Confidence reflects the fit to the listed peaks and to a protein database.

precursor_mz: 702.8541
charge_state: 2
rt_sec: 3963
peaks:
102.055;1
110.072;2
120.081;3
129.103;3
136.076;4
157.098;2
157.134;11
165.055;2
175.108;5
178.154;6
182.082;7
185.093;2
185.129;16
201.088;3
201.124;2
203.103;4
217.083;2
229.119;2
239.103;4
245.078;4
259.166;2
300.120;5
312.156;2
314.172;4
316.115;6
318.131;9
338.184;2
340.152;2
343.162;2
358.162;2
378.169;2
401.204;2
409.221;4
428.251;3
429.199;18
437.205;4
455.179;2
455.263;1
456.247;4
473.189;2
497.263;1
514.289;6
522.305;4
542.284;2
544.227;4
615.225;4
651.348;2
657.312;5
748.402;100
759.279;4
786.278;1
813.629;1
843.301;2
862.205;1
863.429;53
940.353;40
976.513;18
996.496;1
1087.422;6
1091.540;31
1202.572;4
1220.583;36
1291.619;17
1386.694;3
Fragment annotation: 102.055 imm. E; 136.076 imm. Y; 157.134 a2+; 182.082 y1+; 185.129 b2+; 201.088 AE internal; 201.124 DI-CO internal; 217.083 ED-CO internal; 229.119 DI internal; 245.078 ED internal; 314.172 b3+; 316.115 AED internal; 338.184 y2+; 340.152 EDI-H2O internal; 358.162 EDI internal; 401.204 a4+; 409.221 y3+; 429.199 b4+; 473.189 EDID internal; 514.289 a5+; 522.305 y4+; 542.284 b5+; 651.348 y5+; 657.312 b6+; 748.402 y6+; 863.429 y7+; 976.513 y8+; 996.496 b9+; 1091.540 y9+; 1202.572 y10-H2O+; 1220.583 y10+; 1291.619 y11+
Putative IDs:
  LAEDIDPELARY (very high)
Modified residues: none
Explained intensity: 73%
Bond coverage: 11 of 11
Taxon: Homo sapiens
Precursor neutral mass: 1403.694 Da
Order not shown by the fragments: none

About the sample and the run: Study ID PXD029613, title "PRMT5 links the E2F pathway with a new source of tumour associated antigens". Source species: Homo sapiens. Experimental condition: strain: HCT116; material: colon cancer cells. Data were acquired on peptides that had not been treated with a protease. MS instrument: Orbitrap Fusion Lumos.